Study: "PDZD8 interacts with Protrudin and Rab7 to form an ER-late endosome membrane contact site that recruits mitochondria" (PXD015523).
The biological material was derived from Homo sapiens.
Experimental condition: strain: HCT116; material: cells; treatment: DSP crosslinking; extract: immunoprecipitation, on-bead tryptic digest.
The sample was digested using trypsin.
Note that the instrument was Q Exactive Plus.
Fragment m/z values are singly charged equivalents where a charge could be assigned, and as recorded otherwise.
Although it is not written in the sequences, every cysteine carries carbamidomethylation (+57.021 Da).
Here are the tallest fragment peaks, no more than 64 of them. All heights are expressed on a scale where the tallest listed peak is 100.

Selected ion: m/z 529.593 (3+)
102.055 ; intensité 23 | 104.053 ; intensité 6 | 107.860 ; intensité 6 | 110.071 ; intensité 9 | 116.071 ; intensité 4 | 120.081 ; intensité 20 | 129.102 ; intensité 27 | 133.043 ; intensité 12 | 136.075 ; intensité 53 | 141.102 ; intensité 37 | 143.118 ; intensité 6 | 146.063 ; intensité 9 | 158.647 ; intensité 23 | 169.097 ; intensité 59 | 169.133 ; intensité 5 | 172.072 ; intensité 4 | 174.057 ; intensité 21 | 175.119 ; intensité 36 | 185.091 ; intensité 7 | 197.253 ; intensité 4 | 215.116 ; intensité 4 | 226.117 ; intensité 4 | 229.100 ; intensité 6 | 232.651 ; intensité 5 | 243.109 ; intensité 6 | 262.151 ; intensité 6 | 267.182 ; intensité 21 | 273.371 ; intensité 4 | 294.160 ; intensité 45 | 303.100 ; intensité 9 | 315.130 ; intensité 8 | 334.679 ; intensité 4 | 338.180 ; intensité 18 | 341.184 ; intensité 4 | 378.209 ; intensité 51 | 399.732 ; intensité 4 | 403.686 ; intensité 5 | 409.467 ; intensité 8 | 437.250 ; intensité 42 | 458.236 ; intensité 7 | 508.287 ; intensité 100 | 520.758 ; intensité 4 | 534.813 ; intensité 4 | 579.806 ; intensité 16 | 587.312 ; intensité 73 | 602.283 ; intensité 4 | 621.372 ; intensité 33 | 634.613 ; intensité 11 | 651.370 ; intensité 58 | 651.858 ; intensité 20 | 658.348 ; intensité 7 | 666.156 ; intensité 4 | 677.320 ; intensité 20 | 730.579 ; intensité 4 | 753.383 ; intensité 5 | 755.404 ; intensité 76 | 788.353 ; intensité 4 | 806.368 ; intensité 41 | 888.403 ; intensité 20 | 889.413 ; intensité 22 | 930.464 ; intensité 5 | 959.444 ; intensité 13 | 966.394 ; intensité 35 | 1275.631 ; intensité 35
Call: LERYDECLAVYR [99%]
Modified residues: only the fixed ones
Matched intensity: 34%
Protein's organism: Homo sapiens
Neutral mass: 1585.757 Da
Order not fixed by the main ion series: L1-D5
Marked peaks: E immonium (102.055); C(cam) immonium (133.043); Y immonium (136.075); y1 (175.119); y2 (338.180); b6^2 (403.686); y3 (437.250); y4 (508.287); y5 (621.372); b5 (677.320); b6-H2O (788.353); b6 (806.368); b7 (966.394)